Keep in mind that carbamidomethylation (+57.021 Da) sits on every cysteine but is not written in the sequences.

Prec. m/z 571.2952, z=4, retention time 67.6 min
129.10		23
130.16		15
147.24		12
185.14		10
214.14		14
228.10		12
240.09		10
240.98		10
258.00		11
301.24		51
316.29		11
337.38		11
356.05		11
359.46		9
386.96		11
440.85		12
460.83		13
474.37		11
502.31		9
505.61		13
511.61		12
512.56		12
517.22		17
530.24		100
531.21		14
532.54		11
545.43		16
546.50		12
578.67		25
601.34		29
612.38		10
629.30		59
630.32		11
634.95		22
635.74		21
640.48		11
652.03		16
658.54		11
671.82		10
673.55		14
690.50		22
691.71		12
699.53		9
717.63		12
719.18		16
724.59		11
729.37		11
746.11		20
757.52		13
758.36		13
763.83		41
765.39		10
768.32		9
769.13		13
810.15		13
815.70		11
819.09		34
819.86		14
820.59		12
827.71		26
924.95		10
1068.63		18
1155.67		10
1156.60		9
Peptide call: SRGDGGVQEQLSTFFKAPMVK, probability 99%
PTMs: none
Calculated monoisotopic mass: 2281.1525 Da
Precursor error: -0.4 ppm
Backbone bonds with an ion: 13 of 20
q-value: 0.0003
From protein: Inositol-3-phosphate synthase (BK022_13930, A0A1S1P4I2)
Protein positions: 353-373
Species: Methylorubrum extorquens
Precursor neutral mass: 2281.152 Da
Stretches of unproven order: S1-G3, D4-G6, E9-Q10, P18-V20
Identified fragments: 147.24 (y1); 474.37 (y4); 545.43 (y5); 673.55 (y6); 337.38 (y6²⁺); 820.59 (y7); 1068.63 (y9); 1155.67 (y10); 578.67 (y10²⁺); 634.95 (y11²⁺); 763.83 (y13²⁺); 827.71 (y14²⁺); 301.24 (b3); 530.24 (b6); 629.30 (b7); 757.52 (b8); 658.54 (b13²⁺); 502.31 (a6); 601.34 (a7); 729.37 (a8); 531.21 (b6 iso1); 630.32 (b7 iso1)

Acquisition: The sample was taken from Methylorubrum extorquens PA1. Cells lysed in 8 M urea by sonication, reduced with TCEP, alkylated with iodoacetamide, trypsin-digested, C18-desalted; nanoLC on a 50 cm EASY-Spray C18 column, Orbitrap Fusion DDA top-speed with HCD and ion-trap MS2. The proteins had been digested by trypsin. Mass spectrometer: Orbitrap Fusion. Fragmentation method: HCD. Low-resolution MS/MS; allow 0.5 m/z on fragment masses.